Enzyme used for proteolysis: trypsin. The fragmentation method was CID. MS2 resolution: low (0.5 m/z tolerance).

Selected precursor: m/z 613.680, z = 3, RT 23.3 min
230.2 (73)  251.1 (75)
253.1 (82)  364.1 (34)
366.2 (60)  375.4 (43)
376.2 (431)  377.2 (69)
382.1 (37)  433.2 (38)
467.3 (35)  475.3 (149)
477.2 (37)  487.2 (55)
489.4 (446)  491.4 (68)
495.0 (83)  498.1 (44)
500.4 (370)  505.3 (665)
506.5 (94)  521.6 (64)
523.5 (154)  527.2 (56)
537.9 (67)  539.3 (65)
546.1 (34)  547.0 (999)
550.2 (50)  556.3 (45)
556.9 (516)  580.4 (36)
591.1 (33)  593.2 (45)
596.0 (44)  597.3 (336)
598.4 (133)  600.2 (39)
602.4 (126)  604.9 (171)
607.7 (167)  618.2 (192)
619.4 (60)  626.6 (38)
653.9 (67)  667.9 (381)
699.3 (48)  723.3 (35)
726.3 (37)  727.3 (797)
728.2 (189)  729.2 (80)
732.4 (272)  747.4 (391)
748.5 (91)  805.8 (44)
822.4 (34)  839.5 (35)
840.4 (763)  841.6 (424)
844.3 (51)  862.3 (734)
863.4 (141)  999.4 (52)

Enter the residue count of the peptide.
It contains 12 residues.

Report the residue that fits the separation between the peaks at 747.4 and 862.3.
The observed gap, 114.9, agrees with the residue mass of aspartate (D), 115.0.

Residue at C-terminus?
K = lysine.

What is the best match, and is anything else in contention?
#1 [+229.1629]-PSLAELHDELEK[+229.1629], 99%

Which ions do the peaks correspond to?
253.1 -> y2 2+, 376.2 -> y1, 377.2 -> y1 iso1, 487.2 -> y2-H2O, 489.4 -> b7 2+, 500.4 -> y6 2+, 505.3 -> y2, 506.5 -> y2 iso1, 527.2 -> b3, 547.0 -> b8 2+, 556.9 -> y7 2+, 602.4 -> b9-H2O 2+, 607.7 -> precursor-H2O 3+, 618.2 -> y3, 619.4 -> y3 iso1, 667.9 -> b10 2+, 727.3 -> b5, 728.2 -> b5 iso1, 732.4 -> b11 2+, 747.4 -> y4, 748.5 -> y4 iso1, 822.4 -> b6-H2O, 840.4 -> b6, 844.3 -> y5-H2O, 862.3 -> y5, 863.4 -> y5 iso1, 999.4 -> y6

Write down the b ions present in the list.
b3, b5, b6, b7, b8, b10 and b11.